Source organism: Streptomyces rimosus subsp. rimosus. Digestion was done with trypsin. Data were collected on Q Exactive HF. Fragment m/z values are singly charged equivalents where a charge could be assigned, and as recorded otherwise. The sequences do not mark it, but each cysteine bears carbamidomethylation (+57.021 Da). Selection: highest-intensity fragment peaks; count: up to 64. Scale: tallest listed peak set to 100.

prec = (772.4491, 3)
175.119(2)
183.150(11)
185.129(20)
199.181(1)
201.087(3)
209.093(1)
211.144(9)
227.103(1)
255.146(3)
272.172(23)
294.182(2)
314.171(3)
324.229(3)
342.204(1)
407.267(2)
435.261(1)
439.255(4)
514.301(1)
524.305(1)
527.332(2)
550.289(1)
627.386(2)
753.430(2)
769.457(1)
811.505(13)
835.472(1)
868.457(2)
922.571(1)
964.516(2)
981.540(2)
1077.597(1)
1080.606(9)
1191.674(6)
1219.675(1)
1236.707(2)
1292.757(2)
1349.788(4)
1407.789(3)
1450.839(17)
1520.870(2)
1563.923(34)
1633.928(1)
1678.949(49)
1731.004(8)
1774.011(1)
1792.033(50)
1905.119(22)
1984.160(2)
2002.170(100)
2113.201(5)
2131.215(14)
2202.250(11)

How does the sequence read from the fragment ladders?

At charge 3+, a precursor m/z of 772.4491 gives a neutral mass of 2314.325 Da.

y series, C-terminal end first, starting from the mass of water plus a proton (19.018):
y1 175.119: +156.101 = R
y2 272.172: +97.053 = P
y4 514.301: +242.129 = perhaps E + L/I, or K + N (order unknown)
y5 627.386: +113.085 = L/I
y7 811.505: +184.119 = perhaps A + L/I (order unknown)
y? 1080.606: +269.101 = residues left unassigned
y? 1236.707: +156.101 = R
y? 1349.788: +113.081 = L/I
y? 1450.839: +101.051 = T
y? 1563.923: +113.084 = L/I
y? 1678.949: +115.026 = D
y? 1792.033: +113.084 = L/I
y? 1905.119: +113.086 = L/I
y? 2002.170: +97.051 = P
y? 2131.215: +129.045 = E
y? 2202.250: +71.035 = A
Mass difference, last y ion to MH+: 113.08 = L/I

Take a proton (1.007) as the start and read the b series from the N-terminus:
b2 185.129: +184.122 = perhaps A + L/I (order unknown)
b3 314.171: +129.042 = E
b5 524.305: +210.134 = perhaps L/I + P (order unknown)

So far the sequence reads LAEPLLDLTLR[269.101 Da][184.119 Da]L[242.129 Da]PR, with masses in place of the unread parts. L is written for L/I.

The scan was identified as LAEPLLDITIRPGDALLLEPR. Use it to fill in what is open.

PGD weighs 269.101, for the gap of 269.101.
AL weighs 184.121, for the gap of 184.119.
LE weighs 242.127, for the gap of 242.129.
Calculated mass 2314.326 Da; observed 2314.325 Da.

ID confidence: firm
Identified fragments:
175.119,y(1) +R
272.172,y(2) +P
514.301,y(4) +LE
627.386,y(5) +L
811.505,y(7) +AL
1080.606,y(10) +PGD
1236.707,y(11) +R
1349.788,y(12) +I
1450.839,y(13) +T
1563.923,y(14) +I
1678.949,y(15) +D
1792.033,y(16) +L
1905.119,y(17) +L
2002.170,y(18) +P
2131.215,y(19) +E
2202.250,y(20) +A
185.129,b(2) +LA
314.171,b(3) +E
524.305,b(5) +PL
255.146,y(2)-NH3
1219.675,y(11)-NH3
1774.011,y(16)-H2O
1984.160,y(18)-H2O
2113.201,y(19)-H2O
183.150,internal PL-CO
201.087,internal AE
209.093,internal EP-H2O
211.144,internal PL
227.103,internal EP
324.229,internal PLL
342.204,internal LLD
439.255,internal PLLD